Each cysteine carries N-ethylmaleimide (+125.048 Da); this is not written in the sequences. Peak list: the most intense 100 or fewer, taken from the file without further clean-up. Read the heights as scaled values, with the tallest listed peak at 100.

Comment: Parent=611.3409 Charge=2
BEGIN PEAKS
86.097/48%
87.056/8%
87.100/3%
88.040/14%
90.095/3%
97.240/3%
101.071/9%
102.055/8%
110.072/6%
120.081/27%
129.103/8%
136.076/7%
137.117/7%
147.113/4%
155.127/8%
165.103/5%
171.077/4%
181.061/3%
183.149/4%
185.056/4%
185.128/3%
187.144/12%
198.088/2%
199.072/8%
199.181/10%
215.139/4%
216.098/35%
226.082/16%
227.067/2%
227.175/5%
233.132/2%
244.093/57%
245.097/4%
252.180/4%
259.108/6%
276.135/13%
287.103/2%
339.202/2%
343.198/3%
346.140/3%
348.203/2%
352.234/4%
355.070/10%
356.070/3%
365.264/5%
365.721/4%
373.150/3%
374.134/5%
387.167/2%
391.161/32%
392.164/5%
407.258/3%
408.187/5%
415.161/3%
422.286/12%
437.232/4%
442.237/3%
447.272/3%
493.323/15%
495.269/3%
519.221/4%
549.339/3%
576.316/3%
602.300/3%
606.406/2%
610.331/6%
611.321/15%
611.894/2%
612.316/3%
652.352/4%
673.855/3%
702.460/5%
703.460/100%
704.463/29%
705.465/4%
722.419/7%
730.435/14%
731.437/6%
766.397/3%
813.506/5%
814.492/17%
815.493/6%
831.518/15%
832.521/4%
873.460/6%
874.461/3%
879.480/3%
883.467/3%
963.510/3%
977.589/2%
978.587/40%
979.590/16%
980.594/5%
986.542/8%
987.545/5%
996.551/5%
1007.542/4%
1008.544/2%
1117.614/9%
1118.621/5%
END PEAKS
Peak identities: 703.460: y7, 244.093: b2, 86.097: imm L/I, 978.587: y9, 216.098: a2, 391.161: b3, 704.463: y7 isotope, 120.081: imm F, 814.492: y8-NH3, 226.082: b2-H2O, 979.590: y9 isotope, 831.518: y8, 493.323: y5, 276.135: internal-FQ, 422.286: y4, 101.071: imm Q, 87.056: a1, 155.127: y1, 102.055: imm E, 137.117: y1-H2O, 815.493: y8-NH3 isotope, 392.164: b3 isotope, 365.264: y3, 374.134: b3-NH3, 980.594: y9 2nd isotope, 245.097: b2 isotope, 832.521: y8 isotope, 519.221: b4, 352.234: y7++, 705.465: y7 2nd isotope, 185.128: internal-IA, 373.150: b3-H2O, 549.339: internal-PIAGPI, 87.100: imm L/I isotope, 606.406: y6, 339.202: internal-QPI, 227.067: b2-NH3
Putative peptide: NEFQPIAGPIK[Label:13C(6)15N(2)] [99%]
Modifications: a heavy SILAC label on K11
Elemental formula: C50[13C]6H88N12[15N]2O16
Cleavages seen: 8 of 10
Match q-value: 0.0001
Observed mass: 1220.667 Da

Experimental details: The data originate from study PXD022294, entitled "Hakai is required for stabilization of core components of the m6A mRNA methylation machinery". Organism: Drosophila melanogaster. Conditions of this sample: strain: S2R+; material: cells; silac mix: Hakai knockdown (heavy) vs lacZ control knockdown (light), forward. Protease: trypsin. The measurements used Q Exactive Plus as the mass spectrometer and HCD for fragmentation.